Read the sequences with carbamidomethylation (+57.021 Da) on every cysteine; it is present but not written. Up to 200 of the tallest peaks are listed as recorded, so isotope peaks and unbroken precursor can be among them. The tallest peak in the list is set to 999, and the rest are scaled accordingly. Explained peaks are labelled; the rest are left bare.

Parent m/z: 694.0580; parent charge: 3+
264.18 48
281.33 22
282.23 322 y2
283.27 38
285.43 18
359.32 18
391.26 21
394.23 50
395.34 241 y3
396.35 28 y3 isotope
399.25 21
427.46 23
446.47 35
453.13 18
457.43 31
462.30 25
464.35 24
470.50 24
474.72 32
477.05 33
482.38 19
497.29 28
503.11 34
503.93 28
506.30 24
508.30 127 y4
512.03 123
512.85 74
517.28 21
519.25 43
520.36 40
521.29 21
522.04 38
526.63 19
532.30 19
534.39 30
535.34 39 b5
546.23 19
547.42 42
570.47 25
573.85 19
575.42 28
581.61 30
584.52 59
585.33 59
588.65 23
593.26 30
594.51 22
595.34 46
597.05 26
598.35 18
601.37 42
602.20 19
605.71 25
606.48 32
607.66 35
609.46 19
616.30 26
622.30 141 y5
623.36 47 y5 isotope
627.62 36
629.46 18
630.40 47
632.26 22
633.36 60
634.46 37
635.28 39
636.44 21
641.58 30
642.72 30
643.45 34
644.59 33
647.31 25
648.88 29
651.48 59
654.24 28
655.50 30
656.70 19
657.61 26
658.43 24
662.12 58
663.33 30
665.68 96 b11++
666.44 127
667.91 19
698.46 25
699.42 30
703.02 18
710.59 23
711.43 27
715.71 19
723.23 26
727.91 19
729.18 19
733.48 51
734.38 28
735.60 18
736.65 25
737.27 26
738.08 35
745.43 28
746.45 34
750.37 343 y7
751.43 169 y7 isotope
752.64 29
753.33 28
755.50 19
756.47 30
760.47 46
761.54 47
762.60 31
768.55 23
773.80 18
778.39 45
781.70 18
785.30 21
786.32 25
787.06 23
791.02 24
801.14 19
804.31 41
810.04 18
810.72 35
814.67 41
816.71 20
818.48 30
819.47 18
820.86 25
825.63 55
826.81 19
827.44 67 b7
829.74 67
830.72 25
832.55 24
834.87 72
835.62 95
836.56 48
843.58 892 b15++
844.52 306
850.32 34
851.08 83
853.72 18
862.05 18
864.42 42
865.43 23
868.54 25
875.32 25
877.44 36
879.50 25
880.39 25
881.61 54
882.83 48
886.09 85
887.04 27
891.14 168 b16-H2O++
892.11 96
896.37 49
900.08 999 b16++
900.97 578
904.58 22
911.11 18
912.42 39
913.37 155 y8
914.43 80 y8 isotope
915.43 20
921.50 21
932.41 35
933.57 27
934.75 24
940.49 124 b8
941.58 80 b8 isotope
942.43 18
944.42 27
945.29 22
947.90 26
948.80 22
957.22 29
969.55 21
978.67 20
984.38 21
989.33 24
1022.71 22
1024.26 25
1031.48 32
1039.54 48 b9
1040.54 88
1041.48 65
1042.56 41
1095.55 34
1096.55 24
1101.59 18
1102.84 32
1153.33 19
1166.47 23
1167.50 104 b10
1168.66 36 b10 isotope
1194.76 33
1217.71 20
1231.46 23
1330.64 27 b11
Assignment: K[Label:13C(6)15N(2)]VADLYELVQYAGNIIPR[Label:13C(6)15N(4)] (99%)
Mods: a heavy SILAC label on K1 and a heavy SILAC label on R18
Monoisotopic mass: 2079.1483 Da
Mass error: +1.8 ppm
Bond coverage: 10 of 17
Protein: Vacuolar protein sorting-associated protein 35 (VPS35, Q96QK1)
Organism: Homo sapiens
Neutral mass: 2079.152 Da
Order not shown by the fragments: K1-L5, Y6-E7, A12-G13, P17-R18

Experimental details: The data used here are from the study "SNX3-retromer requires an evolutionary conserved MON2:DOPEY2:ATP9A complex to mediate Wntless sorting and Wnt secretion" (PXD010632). Origin (species): Homo sapiens. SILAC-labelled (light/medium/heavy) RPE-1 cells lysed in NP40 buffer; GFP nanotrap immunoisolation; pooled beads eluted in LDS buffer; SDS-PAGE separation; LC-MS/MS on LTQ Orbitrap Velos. Sample details: strain: RPE-1; material: cell lysate; extract: GFP nanotrap immunoprecipitation; silac channels: GFP (light), GFP-SNX3 (medium), GFP-SNX12 (heavy). Cleavage enzyme: trypsin. Instrument: LTQ Orbitrap Velos; fragmentation: CID. Expect fragment mass errors of up to 0.5 m/z.